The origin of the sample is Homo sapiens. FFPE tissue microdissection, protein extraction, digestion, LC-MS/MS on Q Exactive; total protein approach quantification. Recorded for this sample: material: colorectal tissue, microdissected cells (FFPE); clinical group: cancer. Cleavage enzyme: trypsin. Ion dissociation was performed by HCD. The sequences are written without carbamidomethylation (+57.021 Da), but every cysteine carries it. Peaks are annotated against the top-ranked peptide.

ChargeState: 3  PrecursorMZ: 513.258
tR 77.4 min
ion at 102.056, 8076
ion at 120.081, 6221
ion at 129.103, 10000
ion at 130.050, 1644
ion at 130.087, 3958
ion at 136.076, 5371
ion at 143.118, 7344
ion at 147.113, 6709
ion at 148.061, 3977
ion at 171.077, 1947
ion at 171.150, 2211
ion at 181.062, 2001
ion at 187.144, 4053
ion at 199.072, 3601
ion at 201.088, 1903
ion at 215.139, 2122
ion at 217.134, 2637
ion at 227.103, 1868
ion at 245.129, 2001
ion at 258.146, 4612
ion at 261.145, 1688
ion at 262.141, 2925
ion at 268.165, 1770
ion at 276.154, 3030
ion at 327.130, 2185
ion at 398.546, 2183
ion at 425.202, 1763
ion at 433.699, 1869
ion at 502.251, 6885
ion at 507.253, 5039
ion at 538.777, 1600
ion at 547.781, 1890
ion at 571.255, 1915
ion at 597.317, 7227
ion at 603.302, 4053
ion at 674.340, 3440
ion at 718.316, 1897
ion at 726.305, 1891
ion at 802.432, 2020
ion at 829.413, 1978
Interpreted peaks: 147.11 [y1 +K], 276.15 [y2 +E], 502.25 [y4 +PE], 603.30 [y5 +T], 674.34 [y6 +A], 802.43 [y7 +K], 597.32 [y10++ +PFF], 398.55 [y10+++], 129.10 [y1-H2O], 130.09 [y1-NH3], 258.15 [y2-H2O], 199.07 [b2-NH3], 327.13 [b3-H2O], 571.26 [b5-H2O], 718.32 [b6-H2O], 507.25 [precursor-H2O+++], 217.13 [int PF-CO], 227.10 [int EP], 245.13 [int PF], 102.06 [Imm-E], 120.08 [Imm-F]
Likeliest peptide: QSEPFFKATPEEK (0.99)
Modifications: none; Calculated monoisotopic mass: 1536.7460 Da; Share of listed intensity explained: 64%; Bonds covered: 7 of 12; Measured neutral mass: 1536.752 Da; Stretches of unproven order: Q1-E3, P4-F6, P10-E11